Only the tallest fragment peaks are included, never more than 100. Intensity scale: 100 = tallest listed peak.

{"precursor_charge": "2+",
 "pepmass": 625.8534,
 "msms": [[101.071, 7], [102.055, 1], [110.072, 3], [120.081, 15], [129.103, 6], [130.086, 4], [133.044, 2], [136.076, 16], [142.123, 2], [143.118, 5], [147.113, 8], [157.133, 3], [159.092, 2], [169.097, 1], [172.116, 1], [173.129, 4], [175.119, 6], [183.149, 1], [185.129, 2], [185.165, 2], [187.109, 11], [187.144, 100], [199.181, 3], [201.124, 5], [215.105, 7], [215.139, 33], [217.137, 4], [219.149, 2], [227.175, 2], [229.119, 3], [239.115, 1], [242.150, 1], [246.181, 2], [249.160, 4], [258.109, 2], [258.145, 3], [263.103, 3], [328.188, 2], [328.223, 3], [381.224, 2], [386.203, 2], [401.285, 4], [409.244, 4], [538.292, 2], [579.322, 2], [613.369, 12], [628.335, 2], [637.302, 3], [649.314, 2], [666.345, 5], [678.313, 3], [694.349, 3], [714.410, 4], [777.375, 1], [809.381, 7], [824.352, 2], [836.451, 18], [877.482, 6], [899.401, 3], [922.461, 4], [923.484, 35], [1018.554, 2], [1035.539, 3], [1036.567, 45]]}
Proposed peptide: TILSGLQEYVK
Estimated probability: 99%
Chemical formula: C57H95N13O18; Calculated monoisotopic mass: 1249.6918 Da; Matched intensity: 69%; Protein's organism: Trypanosoma brucei; Precursor neutral mass: 1249.692 Da
Explained peaks: 101.071 [immonium Q] | 102.055 [immonium E] | 129.103 [y1-H2O] | 130.086 [y1-NH3] | 136.076 [immonium Y] | 147.113 [y1] | 173.129 [LS-CO internal] | 187.144 [a2] | 199.181 [IL-CO internal] | 201.124 [LS internal] | 215.139 [b2] | 227.175 [IL internal] | 242.150 [LQ internal] | 246.181 [y2] | 258.109 [QE internal] | 258.145 [LSG internal] | 328.223 [b3] | 386.203 [SGLQ internal] | 409.244 [y3] | 538.292 [y4] | 649.314 [y5-NH3] | 666.345 [y5] | 836.451 [y7] | 923.484 [y8] | 1018.554 [y9-H2O] | 1036.567 [y9]

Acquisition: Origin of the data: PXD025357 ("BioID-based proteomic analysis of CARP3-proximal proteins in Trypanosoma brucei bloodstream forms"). Organism: Trypanosoma brucei. Conditions of this sample: material: cells; time: bloodstream form. Proteins were proteolysed with trypsin. The experiment used Q Exactive as its mass spectrometer. Fragment m/z values are singly charged equivalents where a charge could be assigned, and as recorded otherwise.